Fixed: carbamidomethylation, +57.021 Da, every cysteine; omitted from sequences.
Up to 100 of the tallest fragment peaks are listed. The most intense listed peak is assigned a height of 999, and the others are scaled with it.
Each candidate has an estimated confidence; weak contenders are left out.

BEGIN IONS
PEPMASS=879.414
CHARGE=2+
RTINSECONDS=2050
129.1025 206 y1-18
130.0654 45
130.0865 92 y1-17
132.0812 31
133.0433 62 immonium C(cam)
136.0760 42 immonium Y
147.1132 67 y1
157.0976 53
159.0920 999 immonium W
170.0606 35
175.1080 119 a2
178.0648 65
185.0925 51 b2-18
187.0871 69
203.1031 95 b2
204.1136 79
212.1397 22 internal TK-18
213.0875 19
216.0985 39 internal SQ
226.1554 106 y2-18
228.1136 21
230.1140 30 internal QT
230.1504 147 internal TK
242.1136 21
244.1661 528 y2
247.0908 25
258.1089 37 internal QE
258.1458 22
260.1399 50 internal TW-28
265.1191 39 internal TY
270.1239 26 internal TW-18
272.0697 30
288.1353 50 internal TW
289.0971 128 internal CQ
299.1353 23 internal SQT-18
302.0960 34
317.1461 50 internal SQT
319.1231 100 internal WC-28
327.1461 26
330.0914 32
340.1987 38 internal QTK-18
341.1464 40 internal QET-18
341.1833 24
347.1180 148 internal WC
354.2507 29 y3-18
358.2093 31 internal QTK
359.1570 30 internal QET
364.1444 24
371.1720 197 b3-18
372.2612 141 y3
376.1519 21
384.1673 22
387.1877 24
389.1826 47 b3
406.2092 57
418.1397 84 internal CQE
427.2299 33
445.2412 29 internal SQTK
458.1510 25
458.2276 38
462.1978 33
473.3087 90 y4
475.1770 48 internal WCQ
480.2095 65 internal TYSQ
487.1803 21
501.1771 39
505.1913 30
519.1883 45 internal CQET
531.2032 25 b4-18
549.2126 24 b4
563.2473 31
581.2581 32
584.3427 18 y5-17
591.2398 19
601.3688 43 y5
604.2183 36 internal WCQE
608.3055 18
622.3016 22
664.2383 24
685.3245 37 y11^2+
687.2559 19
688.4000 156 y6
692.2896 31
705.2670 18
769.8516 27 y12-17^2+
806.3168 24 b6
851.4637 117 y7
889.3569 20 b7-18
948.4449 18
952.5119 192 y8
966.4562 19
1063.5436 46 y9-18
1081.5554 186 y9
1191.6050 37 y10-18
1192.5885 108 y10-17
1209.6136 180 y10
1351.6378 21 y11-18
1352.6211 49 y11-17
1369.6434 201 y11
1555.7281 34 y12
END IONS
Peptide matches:
* TTWCQETYSQTKPK | secure
Mods: only the fixed ones
Calculated monoisotopic mass: 1756.8090 Da
Matched intensity: 82%
Backbone bonds with an ion: 12 of 13
Organism: Homo sapiens
Observed mass: 1756.813 Da

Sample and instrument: This one is from Homo sapiens. The sample: clinical group: histologically normal; time: adult; material: frontal cortex; extract: basic reversed-phase peptide fractionation; method: basic reversed-phase fractionation, LTQ Orbitrap Elite; fraction: 23. MS/MS fragmentation: HCD.